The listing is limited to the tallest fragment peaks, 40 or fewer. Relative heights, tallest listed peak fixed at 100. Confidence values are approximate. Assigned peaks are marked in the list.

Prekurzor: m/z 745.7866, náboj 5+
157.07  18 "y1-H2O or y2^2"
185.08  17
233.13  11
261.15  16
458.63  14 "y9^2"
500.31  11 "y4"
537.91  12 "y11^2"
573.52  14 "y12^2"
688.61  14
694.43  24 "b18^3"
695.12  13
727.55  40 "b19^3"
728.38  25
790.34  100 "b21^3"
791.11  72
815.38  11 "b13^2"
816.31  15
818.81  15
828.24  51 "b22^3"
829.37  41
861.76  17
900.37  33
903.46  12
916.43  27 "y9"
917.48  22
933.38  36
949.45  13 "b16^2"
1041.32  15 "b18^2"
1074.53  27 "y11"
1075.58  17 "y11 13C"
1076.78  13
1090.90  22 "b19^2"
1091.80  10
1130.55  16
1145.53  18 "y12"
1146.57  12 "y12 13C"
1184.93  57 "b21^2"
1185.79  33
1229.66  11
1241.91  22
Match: VRQEKPALEYQMRPLGPSVMGLVAGTSGGSQTSHR - 90%
Chemical formula: C158H262N50O50S2 | Calculated mass: 3723.8937 Da | Matched intensity: 52% | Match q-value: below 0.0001 | Protein: APC membrane recruitment protein 1 (Amer1, Q7TS75) | Protein positions: 649-683 | Organism: Mus musculus | Measured neutral mass: 3723.897 Da | Residues whose order the peaks leave open: V1-R13, P14-G16, P17-S18, M20-G21, G25-T26, S27-Q31, T32-R35

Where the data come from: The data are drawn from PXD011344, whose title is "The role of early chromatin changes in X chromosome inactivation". Organism(s): Mus musculus. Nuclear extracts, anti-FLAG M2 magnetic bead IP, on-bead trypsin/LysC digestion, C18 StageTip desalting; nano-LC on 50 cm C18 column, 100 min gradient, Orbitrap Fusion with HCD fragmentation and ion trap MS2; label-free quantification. The sample: strain: TX1072 female embryonic stem cell line or derived clone; material: embryonic stem cell nuclear extract; extract: anti-FLAG immunoprecipitation, on-bead digest. For digestion, trypsin was used. Setup: Orbitrap Fusion, HCD. MS2 resolution: low (0.5 m/z tolerance).